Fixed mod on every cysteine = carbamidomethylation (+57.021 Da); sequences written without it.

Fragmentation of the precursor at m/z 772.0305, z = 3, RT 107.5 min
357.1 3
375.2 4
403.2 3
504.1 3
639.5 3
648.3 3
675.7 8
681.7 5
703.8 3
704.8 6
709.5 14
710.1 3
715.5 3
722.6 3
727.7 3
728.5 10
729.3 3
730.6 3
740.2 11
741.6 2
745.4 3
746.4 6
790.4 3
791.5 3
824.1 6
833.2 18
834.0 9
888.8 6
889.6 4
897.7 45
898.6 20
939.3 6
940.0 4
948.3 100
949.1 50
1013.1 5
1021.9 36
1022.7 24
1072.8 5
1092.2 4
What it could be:
1. NGTFTEEQIQ(+0.98)EFVDHFIMK: 70%
2. NGTFTEEQ(+0.98)IQEFVDHFIMK: 20%
Same sequence; the site is what is uncertain.
Measured neutral mass: 2313.070 Da
Peak assignments (first sequence): {"403.2": "b4-NH3", "709.5": "y17-NH3+++ or y17-H2O+++", "728.5": "y18-NH3+++ or y18-H2O+++", "790.4": "y6", "833.2": "y13++", "897.7": "y14++", "948.3": "y15++", "1021.9": "y16++"}

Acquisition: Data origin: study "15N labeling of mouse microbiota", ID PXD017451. Sample details: organism: Mus musculus gut microbiota; material: stool; treatment: 15N-labelled diet; mixture: labelled sample plus unlabelled day 0 reference. Enzymatic digestion was performed using trypsin. Acquisition: CID on LTQ Orbitrap Elite. Low-resolution MS/MS; allow 0.5 m/z on fragment masses.